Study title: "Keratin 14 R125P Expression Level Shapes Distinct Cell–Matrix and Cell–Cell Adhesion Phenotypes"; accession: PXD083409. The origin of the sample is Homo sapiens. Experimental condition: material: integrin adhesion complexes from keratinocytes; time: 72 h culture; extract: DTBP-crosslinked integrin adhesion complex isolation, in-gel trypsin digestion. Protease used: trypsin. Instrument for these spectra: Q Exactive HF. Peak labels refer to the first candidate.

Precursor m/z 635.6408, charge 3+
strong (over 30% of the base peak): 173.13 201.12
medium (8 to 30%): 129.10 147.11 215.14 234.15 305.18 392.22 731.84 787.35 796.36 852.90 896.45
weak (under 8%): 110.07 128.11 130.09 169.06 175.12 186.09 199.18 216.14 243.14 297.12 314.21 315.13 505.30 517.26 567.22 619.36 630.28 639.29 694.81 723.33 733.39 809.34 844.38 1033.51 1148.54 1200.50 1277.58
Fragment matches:
- y1, 147.11
- y2, 234.15
- y3, 305.18
- y4, 392.22
- y5, 505.30
- y7, 733.39
- y8, 896.45
- y9, 1033.51
- y9++, 517.26
- y10, 1148.54
- y11, 1277.58
- y11++, 639.29
- y13++, 731.84
- y14++, 796.36
- y15++, 852.90
- b2, 201.12
- b3, 314.21
- y1-H2O, 129.10
- y1-NH3, 130.09
- y2-H2O, 216.14
- y11-H2O++, 630.28
- y12-NH3++, 694.81
- y13-NH3++, 723.33
- y14-H2O++, 787.35
- a2, 173.13
- int GQ, 186.09
- int LE-CO, 215.14
- int LE, 243.14
- int EGQ-H2O, 297.12
- int EGQ, 315.13
- immonium H, 110.07
Plausible peptides:
#1 SLLEGQEDHYNNLSASK (confidence 99%)
Calculated monoisotopic mass: 1903.8912 Da | Error: +4.9 ppm | Observed mass: 1903.901 Da